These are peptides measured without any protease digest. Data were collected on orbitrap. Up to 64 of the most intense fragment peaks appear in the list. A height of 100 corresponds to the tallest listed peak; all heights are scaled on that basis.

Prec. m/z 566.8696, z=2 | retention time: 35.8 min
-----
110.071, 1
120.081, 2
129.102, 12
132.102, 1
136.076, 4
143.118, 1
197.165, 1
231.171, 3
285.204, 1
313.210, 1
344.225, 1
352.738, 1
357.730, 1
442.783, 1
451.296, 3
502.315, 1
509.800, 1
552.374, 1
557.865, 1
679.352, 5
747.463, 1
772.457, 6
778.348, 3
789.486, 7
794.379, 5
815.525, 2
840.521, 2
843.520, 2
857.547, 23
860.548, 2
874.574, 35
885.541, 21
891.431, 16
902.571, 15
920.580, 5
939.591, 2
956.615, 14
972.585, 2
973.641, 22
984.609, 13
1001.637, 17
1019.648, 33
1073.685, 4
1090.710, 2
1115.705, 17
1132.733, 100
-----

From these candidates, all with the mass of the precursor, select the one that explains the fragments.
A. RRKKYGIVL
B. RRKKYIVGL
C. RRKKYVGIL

Answer: A, RRKKYGIVL. b and y ions matched to peaks: 7 for A, 4 for B and 4 for C.

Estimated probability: 99%
Labelled peaks:
* 132.102 = y1
* 136.076 = Imm-Y
* 231.171 = y2
* 285.204 = b4^2+
* 313.210 = b2
* 357.730 = b5-H2O^2+
* 442.783 = b7-H2O^2+
* 552.374 = b4-NH3
* 557.865 = prec-H2O^2+
* 772.457 = b6-NH3
* 789.486 = b6
* 874.574 = a7
* 885.541 = b7-NH3
* 902.571 = b7
* 973.641 = a8
* 984.609 = b8-NH3
* 1001.637 = b8
* 1132.733 = prec